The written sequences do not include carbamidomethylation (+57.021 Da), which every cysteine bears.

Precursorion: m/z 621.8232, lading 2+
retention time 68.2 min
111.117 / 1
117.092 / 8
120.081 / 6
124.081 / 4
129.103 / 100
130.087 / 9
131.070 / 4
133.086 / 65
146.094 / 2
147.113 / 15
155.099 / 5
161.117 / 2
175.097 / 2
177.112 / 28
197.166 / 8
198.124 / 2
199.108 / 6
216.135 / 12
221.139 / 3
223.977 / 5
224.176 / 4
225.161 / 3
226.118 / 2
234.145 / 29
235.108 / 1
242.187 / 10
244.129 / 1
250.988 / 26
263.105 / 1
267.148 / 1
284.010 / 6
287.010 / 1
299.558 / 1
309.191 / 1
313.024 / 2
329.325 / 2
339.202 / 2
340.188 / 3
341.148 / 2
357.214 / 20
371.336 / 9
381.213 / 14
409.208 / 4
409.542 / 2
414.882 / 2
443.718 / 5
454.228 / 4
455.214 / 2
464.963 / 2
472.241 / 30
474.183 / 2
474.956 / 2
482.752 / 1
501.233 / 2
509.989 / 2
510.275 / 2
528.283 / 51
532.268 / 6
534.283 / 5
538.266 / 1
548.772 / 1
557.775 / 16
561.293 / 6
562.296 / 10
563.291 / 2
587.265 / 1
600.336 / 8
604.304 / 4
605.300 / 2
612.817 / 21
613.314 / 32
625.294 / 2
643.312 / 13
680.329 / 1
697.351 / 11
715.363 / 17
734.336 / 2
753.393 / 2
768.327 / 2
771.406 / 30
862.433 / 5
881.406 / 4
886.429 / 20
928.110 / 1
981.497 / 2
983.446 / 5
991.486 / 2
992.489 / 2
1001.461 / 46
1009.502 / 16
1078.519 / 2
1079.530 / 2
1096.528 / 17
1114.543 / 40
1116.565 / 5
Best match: KLDDKDFFSK
Confidence: firm, 99%
Modifications: none
Molecular formula: C57H87N13O18
Intensity explained: 70%
Bonds covered: 9 of 9
From protein: Copine-4 (CPNE4, Q96A23)
Protein positions: 165-174
Species: Homo sapiens
Residues whose order the peaks leave open: none
Interpreted peaks: 120.08 immonium F, 129.10 y1-H2O, 130.09 y1-NH3, 147.11 y1, 216.14 y2-H2O, 224.18 b2-H2O, 225.16 b2-NH3, 234.15 y2, 235.11 internal FS, 242.19 b2, 244.13 internal DK, 263.11 internal DF, 339.20 b3-H2O, 340.19 b3-NH3, 357.21 b3, 381.21 y3, 443.72 y7++, 454.23 b4-H2O, 455.21 b4-NH3, 472.24 b4, 474.18 internal DDKD, 501.23 y8++, 510.28 y4-H2O, 528.28 y4, 538.27 internal KDFF, 548.77 b9++, 557.78 y9++, 600.34 b5, 612.82 precursor-H2O++, 613.31 precursor-NH3++, 625.29 y5-H2O, 643.31 y5, 697.35 b6-H2O, 715.36 b6, 753.39 y6-H2O, 771.41 y6, 862.43 b7, 886.43 y7, 983.45 y8-H2O, 991.49 b8-H2O, 1001.46 y8, 1009.50 b8, 1078.52 b9-H2O, 1079.53 b9-H2O 13C, 1096.53 b9, 1114.54 y9

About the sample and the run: Species sampled: Homo sapiens. Cleavage enzyme: trypsin. Tandem mass spectra were obtained by HCD.